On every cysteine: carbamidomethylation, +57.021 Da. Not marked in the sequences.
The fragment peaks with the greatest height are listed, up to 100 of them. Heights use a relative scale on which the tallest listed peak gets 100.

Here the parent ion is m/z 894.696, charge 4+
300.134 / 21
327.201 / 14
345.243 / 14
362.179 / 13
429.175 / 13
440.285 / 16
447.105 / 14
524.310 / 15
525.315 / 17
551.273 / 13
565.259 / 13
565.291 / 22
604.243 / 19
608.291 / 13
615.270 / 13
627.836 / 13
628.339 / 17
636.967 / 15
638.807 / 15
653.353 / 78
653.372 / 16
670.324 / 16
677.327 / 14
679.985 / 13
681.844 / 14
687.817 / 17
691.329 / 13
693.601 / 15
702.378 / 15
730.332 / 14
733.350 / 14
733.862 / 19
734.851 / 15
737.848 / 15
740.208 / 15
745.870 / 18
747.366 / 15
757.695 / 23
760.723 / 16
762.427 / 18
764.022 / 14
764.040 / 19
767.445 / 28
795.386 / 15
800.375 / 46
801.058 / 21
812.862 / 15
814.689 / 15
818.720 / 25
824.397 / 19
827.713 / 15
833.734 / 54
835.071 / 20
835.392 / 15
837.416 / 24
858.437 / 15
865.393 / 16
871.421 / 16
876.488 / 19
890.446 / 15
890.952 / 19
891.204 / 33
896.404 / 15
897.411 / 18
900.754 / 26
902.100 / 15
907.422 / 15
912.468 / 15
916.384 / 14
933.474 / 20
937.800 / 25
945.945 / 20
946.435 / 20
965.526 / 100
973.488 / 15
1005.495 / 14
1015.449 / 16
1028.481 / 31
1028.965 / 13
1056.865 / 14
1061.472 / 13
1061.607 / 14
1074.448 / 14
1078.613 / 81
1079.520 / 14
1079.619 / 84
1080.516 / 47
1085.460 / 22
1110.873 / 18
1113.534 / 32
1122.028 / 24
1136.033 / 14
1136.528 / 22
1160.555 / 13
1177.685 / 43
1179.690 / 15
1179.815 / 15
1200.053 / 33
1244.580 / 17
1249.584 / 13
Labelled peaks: 327.20 [b(3)], 440.29 [b(4)], 524.31 [y(4)], 636.97 [b(18)^3+], 653.35 [y(5)], 653.37 [y(11)^2+], 757.70 [b(21)^3+], 800.38 [b(22)^3+], 876.49 [y(7)-H2O], 890.45 [precursor-NH3^4+], 945.95 [b(18)-H2O^2+], 946.44 [b(18)-NH3^2+], 965.53 [y(8)], 1028.48 [b(19)^2+], 1061.61 [y(9)-NH3], 1078.61 [y(9)], 1079.62 [y(9) isotope], 1136.03 [b(21)^2+], 1136.53 [b(21)^2+ isotope], 1177.69 [y(10)], 1200.05 [b(22)^2+], 1249.58 [b(23)^2+]
Candidate: LVNLGCAHGHPSFVMSNSFTNQVLAQIELYTK (strong)
Chemical formula: C159H247N43O47S2 | Monoisotopic mass: 3574.7701 Da | Explained intensity: 35% | Backbone bonds with an ion: 10 of 31

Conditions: Sample from Adineta vaga. Recorded for this sample: material: whole animal soluble protein extract. The peptides come from proteins digested with trypsin. Spectra from timsTOF Pro.